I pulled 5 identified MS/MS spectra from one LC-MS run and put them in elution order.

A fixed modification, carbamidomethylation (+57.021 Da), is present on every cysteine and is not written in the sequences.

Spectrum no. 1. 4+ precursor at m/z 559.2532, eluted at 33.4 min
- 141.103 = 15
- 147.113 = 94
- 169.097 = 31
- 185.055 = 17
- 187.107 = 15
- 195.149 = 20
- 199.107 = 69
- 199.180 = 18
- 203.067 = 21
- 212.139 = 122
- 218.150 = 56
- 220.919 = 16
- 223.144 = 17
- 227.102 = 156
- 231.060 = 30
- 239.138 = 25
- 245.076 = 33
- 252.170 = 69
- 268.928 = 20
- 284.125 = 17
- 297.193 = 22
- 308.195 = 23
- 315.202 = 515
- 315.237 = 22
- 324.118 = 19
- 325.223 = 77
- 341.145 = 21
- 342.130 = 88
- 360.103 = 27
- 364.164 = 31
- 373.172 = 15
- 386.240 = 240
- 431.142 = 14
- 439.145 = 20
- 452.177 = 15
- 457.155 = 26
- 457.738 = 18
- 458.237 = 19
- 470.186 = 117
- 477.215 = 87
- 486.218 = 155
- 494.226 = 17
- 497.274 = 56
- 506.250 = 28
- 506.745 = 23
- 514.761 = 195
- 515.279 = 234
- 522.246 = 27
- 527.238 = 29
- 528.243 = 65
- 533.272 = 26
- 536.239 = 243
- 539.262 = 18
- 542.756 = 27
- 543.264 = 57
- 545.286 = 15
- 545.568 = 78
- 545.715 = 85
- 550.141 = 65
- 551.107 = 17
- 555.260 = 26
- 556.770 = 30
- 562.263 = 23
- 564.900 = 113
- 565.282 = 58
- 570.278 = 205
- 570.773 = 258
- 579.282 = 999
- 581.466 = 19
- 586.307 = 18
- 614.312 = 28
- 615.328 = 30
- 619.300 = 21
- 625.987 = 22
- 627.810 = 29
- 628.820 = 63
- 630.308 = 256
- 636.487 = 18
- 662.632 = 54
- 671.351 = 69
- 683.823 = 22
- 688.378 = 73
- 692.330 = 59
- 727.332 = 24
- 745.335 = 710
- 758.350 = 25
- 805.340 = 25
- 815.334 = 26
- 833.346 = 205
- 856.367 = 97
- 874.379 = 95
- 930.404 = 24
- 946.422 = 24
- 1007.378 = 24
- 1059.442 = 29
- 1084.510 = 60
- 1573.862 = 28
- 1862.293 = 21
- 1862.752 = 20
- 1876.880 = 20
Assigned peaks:
- y1, 147.113
- y2, 218.150
- y3, 315.202
- y4, 386.240
- y5, 515.279
- y6, 630.308
- y7, 745.335
- y7 2+, 373.172
- y8, 874.379
- y9 2+, 486.218
- y3-H2O, 297.193
- y5-H2O, 497.274
- y7-H2O, 727.332
- y7-H2O 2+, 364.164
- y8-H2O, 856.367
- y9-H2O 2+, 477.215
- int(PEG), 284.125
- int(PED-H2O), 324.118
- int(PEGG), 341.145
- int(PED), 342.130
- int(EDD), 360.103
- int(DDEA), 431.142
- int(PEDD), 457.155
- int(PEGGE), 470.186
Peptide call: (+42.01)-M(+15.99)KLPEHPEGGEPEDDEAPAK
Assignment confidence: 99%
Alternative assignments: none found
PTMs: acetylation on the N-terminus and oxidation on M1
Source protein: Cell growth-regulating nucleolar protein (LYAR, Q9NX58)

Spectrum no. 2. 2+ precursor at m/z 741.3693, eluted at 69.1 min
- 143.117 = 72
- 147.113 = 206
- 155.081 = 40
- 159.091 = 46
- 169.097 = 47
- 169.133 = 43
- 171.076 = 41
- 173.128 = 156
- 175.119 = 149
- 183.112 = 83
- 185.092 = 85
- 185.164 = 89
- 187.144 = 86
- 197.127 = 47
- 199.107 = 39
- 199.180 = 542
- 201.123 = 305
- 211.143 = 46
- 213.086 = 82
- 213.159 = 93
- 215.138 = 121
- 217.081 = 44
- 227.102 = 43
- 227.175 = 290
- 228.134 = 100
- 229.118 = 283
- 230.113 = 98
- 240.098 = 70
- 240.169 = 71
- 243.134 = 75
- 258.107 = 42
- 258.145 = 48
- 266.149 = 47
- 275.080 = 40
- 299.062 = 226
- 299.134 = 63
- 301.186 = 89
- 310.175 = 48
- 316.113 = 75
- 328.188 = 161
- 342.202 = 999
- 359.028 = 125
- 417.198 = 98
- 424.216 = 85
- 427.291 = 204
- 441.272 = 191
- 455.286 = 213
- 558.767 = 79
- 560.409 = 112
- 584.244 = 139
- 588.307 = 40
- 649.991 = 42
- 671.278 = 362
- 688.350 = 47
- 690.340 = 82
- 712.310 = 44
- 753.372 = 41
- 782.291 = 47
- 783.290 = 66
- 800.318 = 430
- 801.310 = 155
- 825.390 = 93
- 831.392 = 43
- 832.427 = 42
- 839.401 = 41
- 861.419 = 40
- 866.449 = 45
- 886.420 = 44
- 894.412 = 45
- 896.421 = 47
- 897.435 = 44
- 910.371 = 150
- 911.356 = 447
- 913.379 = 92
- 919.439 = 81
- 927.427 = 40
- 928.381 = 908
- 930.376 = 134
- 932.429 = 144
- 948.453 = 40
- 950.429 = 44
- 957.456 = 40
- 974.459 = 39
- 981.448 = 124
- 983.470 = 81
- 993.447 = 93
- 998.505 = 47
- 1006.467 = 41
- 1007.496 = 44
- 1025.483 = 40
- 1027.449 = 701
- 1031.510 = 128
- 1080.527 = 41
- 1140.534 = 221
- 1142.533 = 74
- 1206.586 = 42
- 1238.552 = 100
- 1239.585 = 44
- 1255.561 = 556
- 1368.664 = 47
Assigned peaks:
- y1, 147.113
- y2, 310.175
- y3, 424.216
- y4, 584.244
- y5, 671.278
- y6, 800.318
- y7, 928.381
- y8, 1027.449
- y9, 1140.534
- y10, 1255.561
- b2, 227.175
- b3, 342.202
- b4, 455.286
- y6-NH3, 783.290
- y7-H2O, 910.371
- y7-NH3, 911.356
- a2, 199.180
- a4, 427.291
- int(LV-CO), 185.164
- int(LD-CO), 201.123
- int(LV), 213.159
- int(Q(+0.98)S), 217.081
- int(VQ), 228.134
- int(LD), 229.118
- int(QQ(+0.98)-CO), 230.113
- int(QQ(+0.98)), 258.107
- int(CN), 275.080
- int(DLV), 328.188
- int(LDLV), 441.272
Peptide call: LLDLVQQ(+0.98)SCNYK
Assignment confidence: 99%
Alternative assignments: none found
PTMs: deamidation on Q7
Source protein: NHP2-like protein 1 (SNU13, P55769)

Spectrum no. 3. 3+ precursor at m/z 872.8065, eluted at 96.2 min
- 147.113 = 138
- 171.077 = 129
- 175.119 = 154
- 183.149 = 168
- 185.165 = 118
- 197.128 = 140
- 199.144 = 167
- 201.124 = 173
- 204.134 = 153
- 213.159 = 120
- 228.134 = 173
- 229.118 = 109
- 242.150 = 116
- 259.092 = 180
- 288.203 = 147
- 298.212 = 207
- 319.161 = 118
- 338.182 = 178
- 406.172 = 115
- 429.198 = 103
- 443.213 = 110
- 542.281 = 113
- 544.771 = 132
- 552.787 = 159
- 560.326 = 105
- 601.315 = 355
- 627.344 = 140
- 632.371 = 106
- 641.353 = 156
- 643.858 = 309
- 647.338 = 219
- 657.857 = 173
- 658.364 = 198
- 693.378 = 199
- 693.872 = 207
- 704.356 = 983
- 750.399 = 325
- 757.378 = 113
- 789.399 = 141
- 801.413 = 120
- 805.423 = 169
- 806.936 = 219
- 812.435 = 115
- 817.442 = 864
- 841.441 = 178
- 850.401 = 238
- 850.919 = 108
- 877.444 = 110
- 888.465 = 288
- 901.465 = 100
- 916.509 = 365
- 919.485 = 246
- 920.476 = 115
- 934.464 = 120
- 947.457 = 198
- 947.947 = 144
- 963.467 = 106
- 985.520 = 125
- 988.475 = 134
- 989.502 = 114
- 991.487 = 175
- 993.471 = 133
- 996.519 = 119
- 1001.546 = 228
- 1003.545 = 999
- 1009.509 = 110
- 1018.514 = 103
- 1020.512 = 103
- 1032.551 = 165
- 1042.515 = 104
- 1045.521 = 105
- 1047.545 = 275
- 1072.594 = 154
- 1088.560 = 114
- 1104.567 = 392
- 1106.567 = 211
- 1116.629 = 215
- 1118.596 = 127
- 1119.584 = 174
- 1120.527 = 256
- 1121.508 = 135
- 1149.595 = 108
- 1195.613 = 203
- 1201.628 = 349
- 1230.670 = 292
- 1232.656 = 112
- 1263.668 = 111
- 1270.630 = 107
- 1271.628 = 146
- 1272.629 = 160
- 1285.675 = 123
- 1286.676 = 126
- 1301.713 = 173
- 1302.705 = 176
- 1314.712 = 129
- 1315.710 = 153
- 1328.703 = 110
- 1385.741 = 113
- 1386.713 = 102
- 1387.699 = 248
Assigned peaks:
- y1, 175.119
- y2, 288.203
- y5, 647.338
- y6, 704.356
- y7, 817.442
- y8, 916.509
- y9, 1003.545
- y10, 1116.629
- y11, 1230.670
- y12, 1301.713
- b8, 805.423
- b10, 1047.545
- b11, 1104.567
- b11 2+, 552.787
- b12, 1201.628
- b12 2+, 601.315
- b13, 1314.712
- b13 2+, 657.857
- b14, 1385.741
- b14 2+, 693.378
- b15 2+, 750.399
- b16 2+, 806.936
- y9-H2O, 985.520
- b17-H2O 2+, 841.441
- a2, 183.149
- int(VL-CO), 185.165
- int(SI), 201.124
- int(VL), 213.159
- int(NL), 228.134
- int(EE), 259.092
- b13 2+ 13C, 658.364
- y12 13C, 1302.705
- b13 13C, 1315.710
Peptide call: IPGLEHASIEGPIANLSVLGTEELR at M+1
Assignment confidence: 90%
Alternative assignments: none found
PTMs: none
Source protein: Cilia- and flagella-associated protein 36 (CFAP36, Q96G28)

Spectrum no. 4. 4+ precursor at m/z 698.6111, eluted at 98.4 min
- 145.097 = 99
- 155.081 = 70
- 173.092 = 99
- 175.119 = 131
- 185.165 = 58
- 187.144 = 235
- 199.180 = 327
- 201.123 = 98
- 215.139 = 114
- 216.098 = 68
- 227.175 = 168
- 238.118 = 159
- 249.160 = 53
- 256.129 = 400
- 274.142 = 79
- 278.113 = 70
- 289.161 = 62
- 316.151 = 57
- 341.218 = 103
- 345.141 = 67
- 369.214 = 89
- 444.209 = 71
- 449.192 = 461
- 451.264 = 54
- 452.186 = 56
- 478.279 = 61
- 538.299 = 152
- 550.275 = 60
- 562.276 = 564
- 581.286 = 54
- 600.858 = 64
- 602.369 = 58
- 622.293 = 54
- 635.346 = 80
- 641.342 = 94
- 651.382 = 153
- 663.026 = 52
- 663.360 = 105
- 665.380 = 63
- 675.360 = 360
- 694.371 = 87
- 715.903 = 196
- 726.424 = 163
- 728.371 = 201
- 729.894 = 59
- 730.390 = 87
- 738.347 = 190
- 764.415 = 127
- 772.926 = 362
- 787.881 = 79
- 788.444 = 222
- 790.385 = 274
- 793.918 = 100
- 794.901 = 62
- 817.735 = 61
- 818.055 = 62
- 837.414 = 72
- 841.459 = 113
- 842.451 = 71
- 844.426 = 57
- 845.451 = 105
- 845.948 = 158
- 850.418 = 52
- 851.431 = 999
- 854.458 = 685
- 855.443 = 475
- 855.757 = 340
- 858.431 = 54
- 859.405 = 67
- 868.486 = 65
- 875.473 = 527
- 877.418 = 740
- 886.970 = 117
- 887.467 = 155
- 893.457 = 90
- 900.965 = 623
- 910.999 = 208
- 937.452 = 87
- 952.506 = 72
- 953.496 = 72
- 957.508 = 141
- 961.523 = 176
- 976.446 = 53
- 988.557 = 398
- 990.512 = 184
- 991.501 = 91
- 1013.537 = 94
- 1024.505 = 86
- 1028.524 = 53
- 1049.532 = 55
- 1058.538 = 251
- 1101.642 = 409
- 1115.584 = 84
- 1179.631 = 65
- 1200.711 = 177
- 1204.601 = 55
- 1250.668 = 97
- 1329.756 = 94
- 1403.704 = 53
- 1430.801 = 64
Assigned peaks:
- y1, 175.119
- y2, 289.161
- y3, 449.192
- y4, 562.276
- y5, 675.360
- y6, 790.385
- y7, 877.418
- y8, 990.512
- y10, 1204.601
- y12, 1403.704
- y22 3+, 817.735
- b2, 227.175
- b6, 726.424
- b8, 952.506
- b11, 1179.631
- b12, 1250.668
- b13 2+, 694.371
- b14 2+, 729.894
- b15 2+, 793.918
- b16 2+, 851.431
- b17 2+, 900.965
- b18 2+, 957.508
- b20 2+, 1058.538
- y7-H2O, 859.405
- y19-NH3 2+, 1024.505
- b20-H2O 2+, 1049.532
- a2, 199.180
- int(ISD), 316.151
- int(HAQD), 452.186
- b14 2+ 13C, 730.390
Peptide call: LLIDRDPEGAVAHAQDVISDLLCNR at M+1
Assignment confidence: 90%
Alternative assignments: none found
PTMs: only the fixed ones
Source protein: DNA polymerase delta catalytic subunit (POLD1, P28340)

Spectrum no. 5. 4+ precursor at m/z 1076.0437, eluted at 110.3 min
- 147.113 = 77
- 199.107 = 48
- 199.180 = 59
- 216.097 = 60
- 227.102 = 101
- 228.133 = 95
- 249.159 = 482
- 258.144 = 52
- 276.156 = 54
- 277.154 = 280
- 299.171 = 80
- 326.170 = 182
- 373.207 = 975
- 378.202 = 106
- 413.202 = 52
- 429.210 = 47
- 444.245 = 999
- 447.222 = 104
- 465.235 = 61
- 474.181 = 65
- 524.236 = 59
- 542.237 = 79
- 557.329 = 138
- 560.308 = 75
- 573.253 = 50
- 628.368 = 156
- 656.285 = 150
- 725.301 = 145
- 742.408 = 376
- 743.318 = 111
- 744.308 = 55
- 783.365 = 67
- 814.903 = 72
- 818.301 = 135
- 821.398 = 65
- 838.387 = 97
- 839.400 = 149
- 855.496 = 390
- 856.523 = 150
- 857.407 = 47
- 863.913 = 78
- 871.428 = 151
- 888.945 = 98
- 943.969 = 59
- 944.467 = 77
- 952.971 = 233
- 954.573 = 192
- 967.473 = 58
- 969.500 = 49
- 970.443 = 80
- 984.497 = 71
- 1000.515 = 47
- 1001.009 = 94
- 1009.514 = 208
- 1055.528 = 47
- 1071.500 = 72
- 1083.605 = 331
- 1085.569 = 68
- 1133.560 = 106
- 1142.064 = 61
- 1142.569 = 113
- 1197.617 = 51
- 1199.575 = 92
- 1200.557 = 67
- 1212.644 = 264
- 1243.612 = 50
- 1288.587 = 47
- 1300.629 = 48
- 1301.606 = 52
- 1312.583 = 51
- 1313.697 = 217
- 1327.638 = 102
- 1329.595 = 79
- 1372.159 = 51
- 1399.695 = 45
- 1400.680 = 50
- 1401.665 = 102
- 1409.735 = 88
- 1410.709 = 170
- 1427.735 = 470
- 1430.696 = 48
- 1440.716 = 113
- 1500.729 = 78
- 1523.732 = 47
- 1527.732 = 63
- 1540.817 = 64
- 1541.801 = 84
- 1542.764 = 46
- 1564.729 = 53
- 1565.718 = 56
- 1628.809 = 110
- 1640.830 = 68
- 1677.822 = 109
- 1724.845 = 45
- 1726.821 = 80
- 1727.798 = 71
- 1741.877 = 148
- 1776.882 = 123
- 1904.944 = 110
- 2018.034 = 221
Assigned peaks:
- y1, 147.113
- y2, 276.156
- y3, 373.207
- y4, 444.245
- y5, 557.329
- y6, 628.368
- y7, 742.408
- y8, 855.496
- y9, 954.573
- y10, 1083.605
- y11, 1212.644
- y12, 1313.697
- y13, 1427.735
- y14, 1540.817
- y16, 1741.877
- y21 2+, 1142.064
- b2, 277.154
- b3, 378.202
- b4, 465.235
- b7, 821.398
- b14, 1564.729
- b15, 1677.822
- b15 2+, 839.400
- b16, 1776.882
- b16 2+, 888.945
- b17, 1904.944
- b17 2+, 952.971
- b18, 2018.034
- b18 2+, 1009.514
- y2-H2O, 258.144
- y13-H2O, 1409.735
- y13-NH3, 1410.709
- y21-NH3 2+, 1133.560
- b4-H2O, 447.222
- b5-H2O, 560.308
- b17-H2O 2+, 943.969
- b17-NH3 2+, 944.467
- b18-H2O 2+, 1000.515
- b18-NH3 2+, 1001.009
- b25-NH3 2+, 1372.159
- a2, 249.159
- int(PE-CO), 199.107
- int(NT), 216.097
- int(PE), 227.102
- int(LN), 228.133
- int(INA), 299.171
- int(PLD), 326.170
- int(PLDS), 413.202
- int(NSIN), 429.210
- int(NTEE), 474.181
- int(PLDSEN), 656.285
- y21 2+ 13C, 1142.569
Peptide call: YITSLNEDSTVHGFLVQLPLDSENSINTEEVINAIAPEK at M+1
Assignment confidence: 90%
Alternative assignments: none found
PTMs: none
Source protein: C-1-tetrahydrofolate synthase, cytoplasmic (MTHFD1, P11586)

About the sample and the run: Sample organism: Homo sapiens. The sample: strain: NB4; material: cells; medium: RPMI-1640; method: label-free nanoLC-MS/MS, Q Exactive, Top10 HCD. Protein digestion was performed with trypsin. Fragmentation | HCD.